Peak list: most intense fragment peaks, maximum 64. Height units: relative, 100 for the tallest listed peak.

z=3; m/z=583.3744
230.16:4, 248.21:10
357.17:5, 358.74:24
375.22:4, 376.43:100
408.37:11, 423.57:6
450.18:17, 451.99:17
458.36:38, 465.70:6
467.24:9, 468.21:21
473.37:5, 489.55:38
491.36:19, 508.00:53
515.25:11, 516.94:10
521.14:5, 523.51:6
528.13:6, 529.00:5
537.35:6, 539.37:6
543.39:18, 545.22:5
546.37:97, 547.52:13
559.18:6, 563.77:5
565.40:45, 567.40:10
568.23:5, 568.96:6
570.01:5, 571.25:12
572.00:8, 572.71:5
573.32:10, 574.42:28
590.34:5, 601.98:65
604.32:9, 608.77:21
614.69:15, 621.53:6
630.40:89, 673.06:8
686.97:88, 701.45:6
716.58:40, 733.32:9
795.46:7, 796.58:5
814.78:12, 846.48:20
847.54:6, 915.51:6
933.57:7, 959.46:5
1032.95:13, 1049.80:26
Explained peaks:
y1 +K(+229.16): 376.43
y2 +I: 489.55
y3 +G: 546.37
y4 +K(+42.01): 716.58
y5^2 +V: 408.37
y6^2 +S: 451.99
b5: 846.48
b6 +S: 933.57
b6^2: 467.24
b7 +V: 1032.95
b7^2: 516.94
b8^2 +K(+42.01): 601.98
b9^2 +G: 630.40
b10^2 +I: 686.97
b6-H2O^2: 458.36
b7-H2O^2 or y7^2: 508.00
y3 13C: 547.52
b5 13C: 847.54
Peptide matches:
#1 (+229.16)-NLYIISVK(+42.01)GIK(+229.16) [almost certain]
Formula: C77[13C]8H144N16[15N]2O20
Precursor mass error: +0.0 ppm
Matched intensity: 60%
Bonds covered: 6 of 10
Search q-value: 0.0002
Protein match: Large ribosomal subunit protein uL14 (RPL23, P62829)
Protein positions: 36-46
Protein's organism: Homo sapiens

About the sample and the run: Sample from Homo sapiens. Sample details: material: cells; health: high grade serous ovarian cancer; extract: acetyl-lysine peptide enrichment (acetylome); multiplexed conditions: cell line pairs (platinum-sensitive and resistant), carboplatin 8 h, 24 h or vehicle, plus bridge channel. For digestion, trypsin was used. Measured on Orbitrap Fusion (CID). Fragment m/z values are accurate only to about 0.5.